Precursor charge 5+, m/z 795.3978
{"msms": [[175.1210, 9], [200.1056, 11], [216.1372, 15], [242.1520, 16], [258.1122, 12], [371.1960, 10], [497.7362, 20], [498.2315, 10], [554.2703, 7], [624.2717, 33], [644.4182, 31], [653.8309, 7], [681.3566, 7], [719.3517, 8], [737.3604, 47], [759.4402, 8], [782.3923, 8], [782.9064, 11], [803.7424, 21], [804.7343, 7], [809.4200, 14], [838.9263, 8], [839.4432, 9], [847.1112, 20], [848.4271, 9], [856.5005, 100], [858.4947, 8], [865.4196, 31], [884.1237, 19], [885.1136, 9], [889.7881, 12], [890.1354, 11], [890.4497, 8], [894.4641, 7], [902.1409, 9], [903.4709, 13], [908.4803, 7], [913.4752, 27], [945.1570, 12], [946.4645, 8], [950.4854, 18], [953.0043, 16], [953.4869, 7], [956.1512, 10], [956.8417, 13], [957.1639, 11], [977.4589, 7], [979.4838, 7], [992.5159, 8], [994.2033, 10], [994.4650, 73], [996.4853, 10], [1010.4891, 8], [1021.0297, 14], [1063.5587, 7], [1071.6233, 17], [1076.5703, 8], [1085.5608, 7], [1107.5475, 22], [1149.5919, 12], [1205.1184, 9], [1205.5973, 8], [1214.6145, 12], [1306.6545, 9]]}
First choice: LHDEEIQELQAQIQEQHVQIDM(diox)DVSKPDLTAALR
P(correct): 0.85
Competing matches: -
Calculated mass: 3971.9535 Da
Precursor mass error: -0.2 ppm
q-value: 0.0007
Precursor neutral mass: 3971.953 Da
Order not shown by the fragments: L1-E5, E15-Q16, H17-Q19, D21-V24, S25-K26, L29-L33
Peak labels:
| m/z | ion |
|---|---|
| 175.1210 | y1 |
| 200.1056 | internal QA |
| 216.1372 | internal SK |
| 242.1520 | internal IQ |
| 258.1122 | internal QE |
| 371.1960 | internal EIQ |
| 497.7362 | b8(2+) |
| 554.2703 | b9(2+) |
| 624.2717 | b5 |
| 644.4182 | y6 |
| 653.8309 | b11(2+) |
| 719.3517 | b6-H2O |
| 737.3604 | b6 |
| 759.4402 | y7 |
| 782.3923 | y14(2+) |
| 809.4200 | y21(3+) |
| 838.9263 | y15(2+) |
| 847.1112 | y22(3+) |
| 856.5005 | y8 |
| 865.4196 | b7 |
| 889.7881 | y23(3+) |
| 894.4641 | y16-NH3(2+) |
| 913.4752 | y24(3+) |
| 956.1512 | y25(3+) |
| 994.4650 | b8 |
| 1021.0297 | y18(2+) |
| 1071.6233 | y10 |
| 1076.5703 | y19-NH3(2+) |
| 1107.5475 | b9 |
| 1149.5919 | y20(2+) |
| 1205.1184 | y21-NH3(2+) |
| 1205.5973 | b20(2+) |
| 1306.6545 | b11 |

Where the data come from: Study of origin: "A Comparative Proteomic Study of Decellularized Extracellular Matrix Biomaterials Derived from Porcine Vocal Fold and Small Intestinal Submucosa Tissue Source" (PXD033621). The sample was obtained from Sus scrofa. The study compares the proteomes of decellularized extracellular matrix (dECM) biomaterials from two porcine tissue sources. Native vocal fold tissue, vocal fold dECM, and a commercial small intestinal submucosa dECM were each analysed in six runs. Conditions of this sample: material: small intestinal submucosa; treatment: decellularized (commercial). The proteins underwent trypsin digestion. Instrument used: Orbitrap Fusion.